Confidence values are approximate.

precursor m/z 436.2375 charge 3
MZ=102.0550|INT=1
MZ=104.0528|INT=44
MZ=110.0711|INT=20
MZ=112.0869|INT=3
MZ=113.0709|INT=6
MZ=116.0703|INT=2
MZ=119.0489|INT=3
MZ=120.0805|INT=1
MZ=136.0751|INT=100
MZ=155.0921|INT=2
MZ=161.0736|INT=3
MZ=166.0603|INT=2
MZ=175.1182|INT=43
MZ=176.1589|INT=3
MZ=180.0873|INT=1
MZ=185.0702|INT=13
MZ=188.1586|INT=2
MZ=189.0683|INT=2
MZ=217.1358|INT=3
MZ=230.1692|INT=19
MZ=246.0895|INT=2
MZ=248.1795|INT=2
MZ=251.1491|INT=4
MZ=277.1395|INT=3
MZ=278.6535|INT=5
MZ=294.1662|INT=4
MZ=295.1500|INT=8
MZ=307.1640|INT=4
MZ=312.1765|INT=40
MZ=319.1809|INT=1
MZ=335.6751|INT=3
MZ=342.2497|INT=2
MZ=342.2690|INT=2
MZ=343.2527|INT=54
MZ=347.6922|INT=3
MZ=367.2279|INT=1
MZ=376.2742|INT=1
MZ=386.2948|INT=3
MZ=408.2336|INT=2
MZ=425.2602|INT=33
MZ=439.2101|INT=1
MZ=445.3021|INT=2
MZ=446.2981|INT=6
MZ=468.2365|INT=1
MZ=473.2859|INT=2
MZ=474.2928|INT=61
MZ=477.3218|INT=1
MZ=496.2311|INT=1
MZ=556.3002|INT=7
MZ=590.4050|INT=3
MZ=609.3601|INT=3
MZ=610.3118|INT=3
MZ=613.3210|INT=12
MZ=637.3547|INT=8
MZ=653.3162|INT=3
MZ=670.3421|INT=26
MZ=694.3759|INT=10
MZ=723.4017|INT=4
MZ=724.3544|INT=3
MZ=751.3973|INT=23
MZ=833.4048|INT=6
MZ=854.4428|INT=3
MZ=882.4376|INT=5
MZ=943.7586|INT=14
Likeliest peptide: (+229.16)-IMYGGMIHR, 99%
PTMs: a TMT 6/10/11-plex tag on the N-terminus
Chemical formula: C55[13C]4H96N15[15N]O13S2
Calculated mass: 1305.6889 Da
Mass error: +1.4 ppm
Share of listed intensity explained: 86%
Bonds covered: 8 of 8
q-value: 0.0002
From protein: Peripheral plasma membrane protein CASK (NEMVEDRAFT_v1g209174, A7SAA1)
Organism: Nematostella vectensis
Measured neutral mass: 1305.691 Da
Order not fixed by the main ion series: none
Peak assignments: 104.0528: M immonium, 110.0711: H immonium, 112.0869: R-NH3 immonium, 136.0751: Y immonium, 161.0736: internal GM-CO, 175.1182: y1, 189.0683: internal GM, 230.1692: tag ion, 246.0895: internal GGM, 251.1491: internal IH, 278.6535: y4 2+, 294.1662: y2-H2O, 295.1500: y2-NH3, 307.1640: y5 2+, 312.1765: y2, 335.6751: y6 2+, 343.2527: b1, 408.2336: y3-NH3, 425.2602: y3, 439.2101: internal GMIH, 446.2981: a2, 474.2928: b2, 556.3002: y4, 609.3601: a3, 613.3210: y5, 637.3547: b3, 653.3162: y6-NH3, 670.3421: y6, 694.3759: b4, 723.4017: a5, 751.3973: b5, 833.4048: y7, 854.4428: a6, 882.4376: b6

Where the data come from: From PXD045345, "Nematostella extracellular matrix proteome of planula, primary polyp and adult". organism=Nematostella vectensis. Recorded for this sample: material: decellularized mesoglea (extracellular matrix). The protein sample was treated with trypsin for digestion. Source instrument: Q Exactive.